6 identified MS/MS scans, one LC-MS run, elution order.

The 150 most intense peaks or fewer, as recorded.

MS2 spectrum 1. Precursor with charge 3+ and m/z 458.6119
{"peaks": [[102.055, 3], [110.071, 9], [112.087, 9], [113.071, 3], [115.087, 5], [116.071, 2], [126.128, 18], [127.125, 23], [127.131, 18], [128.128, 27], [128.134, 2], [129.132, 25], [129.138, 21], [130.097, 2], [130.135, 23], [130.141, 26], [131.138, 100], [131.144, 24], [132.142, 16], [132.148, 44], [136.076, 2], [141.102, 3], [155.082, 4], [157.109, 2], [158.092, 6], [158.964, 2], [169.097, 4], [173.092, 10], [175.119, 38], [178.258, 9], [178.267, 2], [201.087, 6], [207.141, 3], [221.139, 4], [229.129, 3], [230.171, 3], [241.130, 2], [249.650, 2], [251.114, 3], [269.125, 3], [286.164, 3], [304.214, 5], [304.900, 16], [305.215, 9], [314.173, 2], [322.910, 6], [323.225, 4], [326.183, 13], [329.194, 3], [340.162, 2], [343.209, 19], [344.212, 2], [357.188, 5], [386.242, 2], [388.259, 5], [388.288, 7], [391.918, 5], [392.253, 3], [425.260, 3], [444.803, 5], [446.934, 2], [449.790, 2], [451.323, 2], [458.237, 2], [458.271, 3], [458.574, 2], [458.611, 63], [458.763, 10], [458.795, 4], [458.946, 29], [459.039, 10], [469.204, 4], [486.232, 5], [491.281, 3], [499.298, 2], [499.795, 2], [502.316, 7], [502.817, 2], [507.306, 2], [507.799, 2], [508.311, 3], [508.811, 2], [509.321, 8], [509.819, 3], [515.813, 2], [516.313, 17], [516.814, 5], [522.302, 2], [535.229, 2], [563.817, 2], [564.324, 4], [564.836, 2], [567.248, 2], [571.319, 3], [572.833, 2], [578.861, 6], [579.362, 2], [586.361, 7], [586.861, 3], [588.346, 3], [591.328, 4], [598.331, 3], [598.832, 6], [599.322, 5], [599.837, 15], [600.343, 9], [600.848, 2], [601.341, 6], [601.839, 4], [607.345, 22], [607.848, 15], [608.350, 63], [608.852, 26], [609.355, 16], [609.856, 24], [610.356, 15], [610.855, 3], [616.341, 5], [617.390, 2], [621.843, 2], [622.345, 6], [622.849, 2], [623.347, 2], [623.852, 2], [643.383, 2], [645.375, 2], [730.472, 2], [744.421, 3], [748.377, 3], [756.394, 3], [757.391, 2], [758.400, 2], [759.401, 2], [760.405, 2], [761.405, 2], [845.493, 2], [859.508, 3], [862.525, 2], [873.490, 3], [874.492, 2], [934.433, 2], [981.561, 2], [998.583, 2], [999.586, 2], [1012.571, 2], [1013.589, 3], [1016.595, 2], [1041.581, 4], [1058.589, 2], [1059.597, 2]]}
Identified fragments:
mz,ion
175.119,y1
343.209,y3
388.259,y4++
444.803,y5++
509.321,y6++
391.918,y7+++
201.087,b2
357.188,b3
486.232,b4
516.313,b6++
564.836,b7++
157.109,y1-H2O
158.092,y1-NH3
229.129,y2-NH3
326.183,y3-NH3
578.861,y7-NH3++
643.383,y8-NH3++
340.162,b3-NH3
469.204,b4-NH3
507.306,b6-H2O++
507.799,b6-NH3++
173.092,a2
329.194,a3
458.237,a4
458.611,prec+++
102.055,imm. E
112.087,imm. R-NH3
305.215,whole tag
126.128,reporter
127.125,reporter
127.131,reporter
128.128,reporter
128.134,reporter
129.132,reporter
129.138,reporter
130.135,reporter
130.141,reporter
131.138,reporter
131.144,reporter
132.142,reporter
132.148,reporter
344.212,y3 isotope
392.253,y7+++ isotope
458.946,prec+++ isotope
509.819,y6++ isotope
516.814,b6++ isotope
579.362,y7-NH3++ isotope
Likeliest peptide: AERELK[TMTpro]PAR
Conf.: confident, 99%
Molecular formula: C53[13C]7H105N17[15N]2O17
Calculated mass: 1372.8111 Da
Protein match: ATP synthase F(1) complex subunit gamma, mitochondrial (Atp5f1c, Q91VR2)
Precursor neutral mass: 1372.814 Da
Order taken from the database: A1-E2

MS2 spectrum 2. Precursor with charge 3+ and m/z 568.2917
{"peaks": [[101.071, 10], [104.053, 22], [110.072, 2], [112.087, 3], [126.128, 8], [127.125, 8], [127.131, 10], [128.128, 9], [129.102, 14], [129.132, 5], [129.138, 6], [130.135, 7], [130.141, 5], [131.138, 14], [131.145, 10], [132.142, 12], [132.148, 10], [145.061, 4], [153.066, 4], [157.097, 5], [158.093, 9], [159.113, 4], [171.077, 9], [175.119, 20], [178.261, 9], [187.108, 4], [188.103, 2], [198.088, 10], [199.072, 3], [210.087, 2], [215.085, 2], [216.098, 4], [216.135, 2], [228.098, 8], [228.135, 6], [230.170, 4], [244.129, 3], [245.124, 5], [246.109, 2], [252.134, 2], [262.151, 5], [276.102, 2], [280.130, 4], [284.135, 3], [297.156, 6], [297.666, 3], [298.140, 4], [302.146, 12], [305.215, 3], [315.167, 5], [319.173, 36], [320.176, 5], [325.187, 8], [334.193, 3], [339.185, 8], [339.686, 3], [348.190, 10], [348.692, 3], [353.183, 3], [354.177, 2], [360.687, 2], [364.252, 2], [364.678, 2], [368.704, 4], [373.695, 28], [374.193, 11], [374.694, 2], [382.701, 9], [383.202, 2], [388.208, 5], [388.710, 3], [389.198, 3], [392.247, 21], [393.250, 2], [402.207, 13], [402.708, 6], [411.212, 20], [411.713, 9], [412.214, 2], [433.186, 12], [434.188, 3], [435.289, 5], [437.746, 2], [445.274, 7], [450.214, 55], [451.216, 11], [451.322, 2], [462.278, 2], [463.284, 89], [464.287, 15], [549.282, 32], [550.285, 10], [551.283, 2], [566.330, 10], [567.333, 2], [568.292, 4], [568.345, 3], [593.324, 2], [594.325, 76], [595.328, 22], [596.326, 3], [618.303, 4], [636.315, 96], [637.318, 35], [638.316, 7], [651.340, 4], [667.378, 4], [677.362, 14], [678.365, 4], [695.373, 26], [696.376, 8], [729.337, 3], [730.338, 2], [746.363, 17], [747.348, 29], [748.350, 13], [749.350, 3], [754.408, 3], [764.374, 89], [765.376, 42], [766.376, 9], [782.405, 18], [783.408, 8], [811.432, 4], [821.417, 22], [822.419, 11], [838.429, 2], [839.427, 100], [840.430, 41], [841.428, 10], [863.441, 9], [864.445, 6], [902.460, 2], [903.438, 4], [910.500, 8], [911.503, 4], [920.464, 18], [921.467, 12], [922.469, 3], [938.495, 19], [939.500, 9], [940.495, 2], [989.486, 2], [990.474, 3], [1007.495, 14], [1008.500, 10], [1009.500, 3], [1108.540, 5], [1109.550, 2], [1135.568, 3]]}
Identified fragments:
mz,ion
175.119,y1
262.151,y2
319.173,y3
450.214,y4
549.282,y5
636.315,y6
764.374,y7
863.441,y8
920.464,y9
1007.495,y10
1108.540,y11
392.247,b1
463.284,b2
594.325,b3
695.373,b4
782.405,b5
839.427,b6
938.495,b7
158.093,y1-NH3
245.124,y2-NH3
302.146,y3-NH3
433.186,y4-NH3
618.303,y6-H2O
746.363,y7-H2O
747.348,y7-NH3
902.460,y9-H2O
903.438,y9-NH3
989.486,y10-H2O
990.474,y10-NH3
445.274,b2-H2O
677.362,b4-H2O
821.417,b6-H2O
1135.568,b9-H2O
364.252,a1
435.289,a2
566.330,a3
667.378,a4
754.408,a5
811.432,a6
910.500,a7
129.102,GV-CO internal
145.061,SG internal
157.097,GV internal
159.113,SV-CO internal
187.108,SV internal
188.103,QS-CO internal
198.088,QS-H2O internal
216.098,QS internal
228.098,TSG-H2O internal
228.135,VQ internal
244.129,SGV internal
246.109,TSG internal
276.102,MGS internal
297.156,VQS-H2O internal
315.167,VQS internal
101.071,imm. Q
104.053,imm. M
112.087,imm. R-NH3
305.215,whole tag
126.128,reporter
127.125,reporter
127.131,reporter
128.128,reporter
129.132,reporter
129.138,reporter
130.135,reporter
130.141,reporter
131.138,reporter
131.145,reporter
132.142,reporter
132.148,reporter
320.176,y3 isotope
393.250,b1 isotope
434.188,y4-NH3 isotope
451.216,y4 isotope
464.287,b2 isotope
550.285,y5 isotope
567.333,a3 isotope
595.328,b3 isotope
596.326,b3 2nd isotope
637.318,y6 isotope
638.316,y6 2nd isotope
678.365,b4-H2O isotope
696.376,b4 isotope
748.350,y7-NH3 isotope
749.350,y7-NH3 2nd isotope
765.376,y7 isotope
766.376,y7 2nd isotope
783.408,b5 isotope
822.419,b6-H2O isotope
840.430,b6 isotope
841.428,b6 2nd isotope
864.445,y8 isotope
911.503,a7 isotope
921.467,y9 isotope
922.469,y9 2nd isotope
939.500,b7 isotope
940.495,b7 2nd isotope
1008.500,y10 isotope
1009.500,y10 2nd isotope
1109.550,y11 isotope
Likeliest peptide: [TMTpro]-SAMTSGVQSVMGSR with an M+1 precursor
Conf.: confident, 99%
Molecular formula: C62[13C]7H121N19[15N]2O24S2
Calculated mass: 1700.8510 Da
Protein match: Perilipin-3 (Plin3, Q9DBG5)
Precursor neutral mass: 1701.853 Da (M+1 peak)
Order taken from the database: none

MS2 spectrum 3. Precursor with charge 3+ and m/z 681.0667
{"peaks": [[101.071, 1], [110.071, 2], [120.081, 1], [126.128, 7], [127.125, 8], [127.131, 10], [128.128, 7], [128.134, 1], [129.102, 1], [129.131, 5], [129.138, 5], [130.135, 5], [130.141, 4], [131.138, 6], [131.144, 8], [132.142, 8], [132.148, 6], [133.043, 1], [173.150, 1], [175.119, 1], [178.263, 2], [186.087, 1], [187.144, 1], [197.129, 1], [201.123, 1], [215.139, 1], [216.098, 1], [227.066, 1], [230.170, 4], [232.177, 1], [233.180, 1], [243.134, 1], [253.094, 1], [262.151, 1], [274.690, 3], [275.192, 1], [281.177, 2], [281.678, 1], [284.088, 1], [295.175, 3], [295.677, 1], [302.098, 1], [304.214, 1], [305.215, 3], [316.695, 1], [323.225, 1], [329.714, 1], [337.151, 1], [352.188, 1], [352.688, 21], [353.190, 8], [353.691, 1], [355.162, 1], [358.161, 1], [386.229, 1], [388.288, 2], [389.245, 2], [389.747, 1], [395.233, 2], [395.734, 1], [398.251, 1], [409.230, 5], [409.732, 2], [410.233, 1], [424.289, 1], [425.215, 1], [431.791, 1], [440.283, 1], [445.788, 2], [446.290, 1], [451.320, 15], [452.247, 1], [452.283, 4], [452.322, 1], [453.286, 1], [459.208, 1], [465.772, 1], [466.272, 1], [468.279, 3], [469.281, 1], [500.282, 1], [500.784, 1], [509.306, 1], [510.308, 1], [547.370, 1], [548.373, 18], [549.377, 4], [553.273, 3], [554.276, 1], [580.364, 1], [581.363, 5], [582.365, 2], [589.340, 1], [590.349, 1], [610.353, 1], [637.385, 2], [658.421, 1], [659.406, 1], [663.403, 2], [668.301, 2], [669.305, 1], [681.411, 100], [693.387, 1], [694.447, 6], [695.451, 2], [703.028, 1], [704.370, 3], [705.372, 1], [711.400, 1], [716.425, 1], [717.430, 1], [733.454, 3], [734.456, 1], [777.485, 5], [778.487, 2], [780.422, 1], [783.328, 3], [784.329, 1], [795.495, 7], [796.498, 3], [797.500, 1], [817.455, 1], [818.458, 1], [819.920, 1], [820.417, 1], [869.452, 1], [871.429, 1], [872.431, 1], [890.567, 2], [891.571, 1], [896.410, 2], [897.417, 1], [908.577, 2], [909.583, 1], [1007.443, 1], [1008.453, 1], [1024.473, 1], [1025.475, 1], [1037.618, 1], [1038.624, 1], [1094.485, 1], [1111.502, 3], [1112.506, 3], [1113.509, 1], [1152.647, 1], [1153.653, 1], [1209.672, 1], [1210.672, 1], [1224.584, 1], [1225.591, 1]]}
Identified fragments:
mz,ion
451.320,y1
548.373,y2
274.690,y2++
733.454,y4
468.279,b1
581.363,b2
694.447,b3
795.495,b4
908.577,b5
1037.618,b6
1152.647,b7
1209.672,b8
658.421,y3-H2O
659.406,y3-NH3
716.425,y4-NH3
777.485,b4-H2O
890.567,b5-H2O
440.283,a1
284.088,EN[Deamidated]G-H2O internal
302.098,EN[Deamidated]G internal
358.161,IEN[Deamidated] internal
459.208,TIEN[Deamidated] internal
101.071,imm. Q
305.215,whole tag
126.128,reporter
127.125,reporter
127.131,reporter
128.128,reporter
128.134,reporter
129.131,reporter
129.138,reporter
130.135,reporter
130.141,reporter
131.138,reporter
131.144,reporter
132.142,reporter
132.148,reporter
275.192,y2++ isotope
452.322,y1 isotope
469.281,b1 isotope
549.377,y2 isotope
582.365,b2 isotope
695.451,b3 isotope
717.430,y4-NH3 isotope
734.456,y4 isotope
778.487,b4-H2O isotope
796.498,b4 isotope
797.500,b4 2nd isotope
891.571,b5-H2O isotope
909.583,b5 isotope
1038.624,b6 isotope
1153.653,b7 isotope
1210.672,b8 isotope
Likeliest peptide: [TMTpro]-YILTIEN[Deamidated]GVGQPK[TMTpro]
Conf.: fairly confident, 90%
Molecular formula: C81[13C]14H155N17[15N]4O27
Calculated mass: 2040.1752 Da
Protein match: Titin (Ttn, A2ASS6)
Precursor neutral mass: 2040.178 Da
Order taken from the database: G10-Q11

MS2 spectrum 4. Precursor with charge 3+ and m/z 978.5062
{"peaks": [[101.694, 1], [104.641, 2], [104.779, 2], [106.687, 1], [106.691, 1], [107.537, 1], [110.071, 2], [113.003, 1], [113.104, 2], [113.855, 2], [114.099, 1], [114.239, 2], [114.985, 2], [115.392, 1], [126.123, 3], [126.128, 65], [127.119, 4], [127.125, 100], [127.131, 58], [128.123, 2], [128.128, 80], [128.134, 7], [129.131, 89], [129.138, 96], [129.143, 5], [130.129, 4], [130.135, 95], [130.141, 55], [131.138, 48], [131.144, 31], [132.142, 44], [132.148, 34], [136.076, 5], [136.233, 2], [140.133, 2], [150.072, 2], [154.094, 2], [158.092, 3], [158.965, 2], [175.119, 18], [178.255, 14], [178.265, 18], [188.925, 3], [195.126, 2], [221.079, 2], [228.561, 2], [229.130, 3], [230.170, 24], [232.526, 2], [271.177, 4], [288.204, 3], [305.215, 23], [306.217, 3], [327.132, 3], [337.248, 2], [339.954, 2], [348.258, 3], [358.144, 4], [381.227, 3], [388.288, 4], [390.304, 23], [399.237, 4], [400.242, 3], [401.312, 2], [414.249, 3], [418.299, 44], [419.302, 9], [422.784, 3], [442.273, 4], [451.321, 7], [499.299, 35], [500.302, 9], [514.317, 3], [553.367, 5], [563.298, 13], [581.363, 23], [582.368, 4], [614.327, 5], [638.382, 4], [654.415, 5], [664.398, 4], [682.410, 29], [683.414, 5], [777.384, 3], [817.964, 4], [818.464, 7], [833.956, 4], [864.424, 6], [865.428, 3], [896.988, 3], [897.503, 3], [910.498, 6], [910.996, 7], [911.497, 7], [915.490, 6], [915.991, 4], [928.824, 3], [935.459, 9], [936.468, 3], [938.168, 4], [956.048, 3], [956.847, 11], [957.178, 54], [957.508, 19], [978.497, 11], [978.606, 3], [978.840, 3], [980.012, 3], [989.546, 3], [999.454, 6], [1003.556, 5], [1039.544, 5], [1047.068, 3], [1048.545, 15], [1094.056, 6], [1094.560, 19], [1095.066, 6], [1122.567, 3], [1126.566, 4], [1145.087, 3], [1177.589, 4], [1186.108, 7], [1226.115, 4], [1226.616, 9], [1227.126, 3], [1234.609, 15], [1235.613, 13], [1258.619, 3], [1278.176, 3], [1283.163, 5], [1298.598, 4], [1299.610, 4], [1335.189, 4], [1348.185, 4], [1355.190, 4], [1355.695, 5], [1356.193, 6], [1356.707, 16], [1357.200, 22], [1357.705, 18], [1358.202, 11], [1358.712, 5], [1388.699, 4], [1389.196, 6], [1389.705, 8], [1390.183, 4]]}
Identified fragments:
mz,ion
175.119,y1
288.204,y2
563.298,y4
999.454,y8
1298.598,y11
418.299,b1
581.363,b2
682.410,b3
910.498,b5
1039.544,b6
817.964,b8++
158.092,y1-NH3
271.177,y2-NH3
399.237,y3-NH3
499.299,y4-CH4SO
614.327,y5-CH4SO
777.384,y6-CH4SO
864.424,y7-CH4SO
935.459,y8-CH4SO
1048.545,y9-CH4SO
1177.589,y10-CH4SO
1234.609,y11-CH4SO
664.398,b3-H2O
390.304,a1
553.367,a2
654.415,a3
956.847,prec-CH4SO+++
358.144,PME internal
136.076,imm. Y
305.215,whole tag
126.123,reporter
126.128,reporter
127.119,reporter
127.125,reporter
127.131,reporter
128.123,reporter
128.128,reporter
128.134,reporter
129.131,reporter
129.138,reporter
129.143,reporter
130.129,reporter
130.135,reporter
130.141,reporter
131.138,reporter
131.144,reporter
132.142,reporter
132.148,reporter
306.217,whole tag isotope
419.302,b1 isotope
500.302,y4-CH4SO isotope
582.368,b2 isotope
683.414,b3 isotope
818.464,b8++ isotope
865.428,y7-CH4SO isotope
911.497,b5 isotope
936.468,y8-CH4SO isotope
957.178,prec-CH4SO+++ isotope
957.508,prec-CH4SO+++ 2nd isotope
1235.613,y11-CH4SO isotope
1299.610,y11 isotope
Likeliest peptide: [TMTpro]-IYTPMEYK[TMTpro]GELASYDM[Oxidation]QLR with an M+1 precursor
Conf.: confident, 99%
Molecular formula: C119[13C]14H208N26[15N]4O39S2
Calculated mass: 2931.5007 Da
Protein match: Isocitrate dehydrogenase [NAD] subunit, mitochondrial (Idh3b, Q91VA7)
Precursor neutral mass: 2932.497 Da (M+1 peak)
Order taken from the database: P4-M5, Y7-K8, G9-L11, A12-D15, M16-Q17

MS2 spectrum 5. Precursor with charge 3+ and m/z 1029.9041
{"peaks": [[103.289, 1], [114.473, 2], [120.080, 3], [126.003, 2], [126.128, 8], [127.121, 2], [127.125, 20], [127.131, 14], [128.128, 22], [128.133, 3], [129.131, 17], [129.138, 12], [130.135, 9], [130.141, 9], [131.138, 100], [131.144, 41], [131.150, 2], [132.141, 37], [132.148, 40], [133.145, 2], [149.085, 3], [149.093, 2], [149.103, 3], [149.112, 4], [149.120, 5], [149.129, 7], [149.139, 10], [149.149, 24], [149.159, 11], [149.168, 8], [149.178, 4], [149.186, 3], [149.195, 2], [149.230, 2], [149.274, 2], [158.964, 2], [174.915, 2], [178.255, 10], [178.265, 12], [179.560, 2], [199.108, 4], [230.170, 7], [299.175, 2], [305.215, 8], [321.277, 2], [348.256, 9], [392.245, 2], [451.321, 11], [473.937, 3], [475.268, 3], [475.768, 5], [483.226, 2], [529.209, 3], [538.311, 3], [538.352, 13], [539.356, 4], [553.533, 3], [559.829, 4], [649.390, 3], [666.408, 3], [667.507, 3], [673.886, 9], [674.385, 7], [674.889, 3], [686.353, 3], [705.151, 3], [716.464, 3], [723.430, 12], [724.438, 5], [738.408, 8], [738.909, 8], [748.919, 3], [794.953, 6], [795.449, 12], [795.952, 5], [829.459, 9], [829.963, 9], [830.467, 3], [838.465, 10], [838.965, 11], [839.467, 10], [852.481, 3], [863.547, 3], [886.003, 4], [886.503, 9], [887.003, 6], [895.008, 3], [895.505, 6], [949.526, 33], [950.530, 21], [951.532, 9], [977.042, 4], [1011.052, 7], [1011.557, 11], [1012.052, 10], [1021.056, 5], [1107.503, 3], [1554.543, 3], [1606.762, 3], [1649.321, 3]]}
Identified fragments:
mz,ion
451.321,y1
538.352,y2
666.408,y3
723.430,y4
852.481,y5
949.526,y6
475.268,y6++
392.245,b1
686.353,b3
559.829,b4++
673.886,b6++
738.408,b7++
794.953,b8++
838.465,b9++
895.008,b10++
649.390,y3-NH3
829.459,b9-H2O++
886.003,b10-H2O++
886.503,b10-NH3++
1011.052,b12-H2O++
305.215,whole tag
126.128,reporter
127.121,reporter
127.125,reporter
127.131,reporter
128.128,reporter
128.133,reporter
129.131,reporter
129.138,reporter
130.135,reporter
130.141,reporter
131.138,reporter
131.144,reporter
131.150,reporter
132.141,reporter
132.148,reporter
133.145,reporter
475.768,y6++ isotope
539.356,y2 isotope
674.385,b6++ isotope
674.889,b6++ 2nd isotope
724.438,y4 isotope
738.909,b7++ isotope
795.449,b8++ isotope
795.952,b8++ 2nd isotope
829.963,b9-H2O++ isotope
830.467,b9-H2O++ 2nd isotope
838.965,b9++ isotope
839.467,b9++ 2nd isotope
887.003,b10-NH3++ isotope
895.505,b10++ isotope
950.530,y6 isotope
951.532,y6 2nd isotope
1011.557,b12-H2O++ isotope
1012.052,b12-H2O++ 2nd isotope
Likeliest peptide: [TMTpro]-SYMK[TMTpro]IDELSLYSVPEGQSK[TMTpro] with an M+1 precursor
Conf.: confident, 99%
Molecular formula: C120[13C]21H227N25[15N]6O42S
Calculated mass: 3085.6827 Da
Protein match: MICOS complex subunit Mic26 (Apoo, Q9DCZ4)
Precursor neutral mass: 3086.690 Da (M+1 peak)
Order taken from the database: Y2-M3, I5-D6, Y11-V13

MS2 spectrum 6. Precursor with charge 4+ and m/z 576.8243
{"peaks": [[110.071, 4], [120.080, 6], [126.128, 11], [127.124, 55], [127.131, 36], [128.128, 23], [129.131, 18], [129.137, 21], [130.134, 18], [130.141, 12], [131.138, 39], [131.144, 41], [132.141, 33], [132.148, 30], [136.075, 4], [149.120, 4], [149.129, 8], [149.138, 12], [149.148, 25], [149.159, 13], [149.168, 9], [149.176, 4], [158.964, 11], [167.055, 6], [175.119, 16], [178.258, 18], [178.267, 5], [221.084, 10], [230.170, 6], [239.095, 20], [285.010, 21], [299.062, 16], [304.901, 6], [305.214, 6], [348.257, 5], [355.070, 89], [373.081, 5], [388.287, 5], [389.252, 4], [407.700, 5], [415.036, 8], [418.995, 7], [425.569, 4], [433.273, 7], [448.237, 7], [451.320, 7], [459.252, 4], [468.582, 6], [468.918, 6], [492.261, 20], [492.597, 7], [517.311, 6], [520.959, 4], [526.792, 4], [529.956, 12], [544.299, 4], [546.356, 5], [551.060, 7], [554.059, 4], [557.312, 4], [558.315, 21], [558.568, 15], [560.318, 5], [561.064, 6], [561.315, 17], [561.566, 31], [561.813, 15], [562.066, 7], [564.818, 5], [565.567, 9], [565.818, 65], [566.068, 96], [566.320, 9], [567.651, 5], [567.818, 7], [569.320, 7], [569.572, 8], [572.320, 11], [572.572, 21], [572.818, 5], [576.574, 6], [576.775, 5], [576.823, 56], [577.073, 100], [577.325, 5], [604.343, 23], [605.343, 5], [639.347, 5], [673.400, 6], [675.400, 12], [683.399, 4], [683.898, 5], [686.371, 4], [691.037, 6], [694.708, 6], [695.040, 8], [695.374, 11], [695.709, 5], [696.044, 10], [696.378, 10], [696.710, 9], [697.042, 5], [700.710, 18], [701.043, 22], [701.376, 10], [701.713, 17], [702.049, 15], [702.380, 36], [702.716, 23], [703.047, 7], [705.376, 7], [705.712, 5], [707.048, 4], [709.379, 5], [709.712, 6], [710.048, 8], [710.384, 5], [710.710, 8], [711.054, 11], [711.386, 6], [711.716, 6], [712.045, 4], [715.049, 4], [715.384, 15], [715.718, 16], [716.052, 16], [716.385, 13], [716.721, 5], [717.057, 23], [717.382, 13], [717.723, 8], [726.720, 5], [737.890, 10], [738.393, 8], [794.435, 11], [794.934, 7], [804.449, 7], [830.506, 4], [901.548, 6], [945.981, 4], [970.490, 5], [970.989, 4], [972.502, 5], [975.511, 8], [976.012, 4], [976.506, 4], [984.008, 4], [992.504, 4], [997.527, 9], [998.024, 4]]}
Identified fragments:
mz,ion
175.119,y1
389.252,y3
517.311,y4
604.343,y5
830.506,y7
901.548,y8
433.273,b1
546.356,b2
675.400,b3
804.449,b4
702.380,b6++
737.890,b7++
794.435,b8++
572.320,prec-H2O++++
572.572,prec-NH3++++
576.823,prec++++
305.214,whole tag
126.128,reporter
127.124,reporter
127.131,reporter
128.128,reporter
129.131,reporter
129.137,reporter
130.134,reporter
130.141,reporter
131.138,reporter
131.144,reporter
132.141,reporter
132.148,reporter
572.818,prec-NH3++++ isotope
577.073,prec++++ isotope
577.325,prec++++ 2nd isotope
605.343,y5 isotope
738.393,b7++ isotope
794.934,b8++ isotope
Likeliest peptide: [TMTpro]-QLEEK[TMTpro]EALISQLTR + a calcium ion in place of two protons (+37.947 Da) (site open)
Conf.: fairly confident, 90%
Protein match: Myosin-6 (Myh6, Q02566)
Precursor neutral mass: 2303.268 Da

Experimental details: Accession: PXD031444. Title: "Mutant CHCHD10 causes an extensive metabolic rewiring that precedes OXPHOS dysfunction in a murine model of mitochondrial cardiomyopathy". Species: Mus musculus. Recorded for this sample: material: heart. Proteins were proteolysed with trypsin. Setup: Orbitrap Fusion Lumos, HCD.